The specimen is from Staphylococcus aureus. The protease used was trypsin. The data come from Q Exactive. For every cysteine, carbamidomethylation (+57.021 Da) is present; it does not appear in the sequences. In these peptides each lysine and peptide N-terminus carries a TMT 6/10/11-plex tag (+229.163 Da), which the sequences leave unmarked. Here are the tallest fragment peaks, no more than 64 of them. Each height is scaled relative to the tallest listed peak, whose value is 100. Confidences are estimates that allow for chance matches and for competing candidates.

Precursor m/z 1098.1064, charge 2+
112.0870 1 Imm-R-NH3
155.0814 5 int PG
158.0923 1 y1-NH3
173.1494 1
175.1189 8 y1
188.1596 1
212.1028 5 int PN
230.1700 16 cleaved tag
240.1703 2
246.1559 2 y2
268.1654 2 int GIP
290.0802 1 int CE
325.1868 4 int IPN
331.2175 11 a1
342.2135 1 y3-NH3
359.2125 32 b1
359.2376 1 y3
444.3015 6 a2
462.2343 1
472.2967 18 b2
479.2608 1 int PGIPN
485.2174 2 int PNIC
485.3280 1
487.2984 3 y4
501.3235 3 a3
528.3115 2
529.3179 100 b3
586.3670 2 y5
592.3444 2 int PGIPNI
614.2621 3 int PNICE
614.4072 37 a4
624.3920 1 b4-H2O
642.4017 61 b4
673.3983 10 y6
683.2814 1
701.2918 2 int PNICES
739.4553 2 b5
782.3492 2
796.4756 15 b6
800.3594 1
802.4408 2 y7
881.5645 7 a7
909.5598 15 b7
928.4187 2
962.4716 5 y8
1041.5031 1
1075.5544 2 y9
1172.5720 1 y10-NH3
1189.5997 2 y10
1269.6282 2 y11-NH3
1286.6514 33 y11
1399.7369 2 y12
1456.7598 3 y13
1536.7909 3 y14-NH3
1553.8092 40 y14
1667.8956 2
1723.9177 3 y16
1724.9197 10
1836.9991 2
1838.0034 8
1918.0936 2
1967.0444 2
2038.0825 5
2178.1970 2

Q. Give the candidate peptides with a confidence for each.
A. ELGIPGIPNICESVQIAR
Est. probability: 0.99
Other contenders: none

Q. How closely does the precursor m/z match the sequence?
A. The calculated m/z equals 1098.1064; accordingly, the error equals 0.0 ppm.

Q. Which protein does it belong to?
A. Dihydroorotase (pyrC, P65905), residues 197 to 214.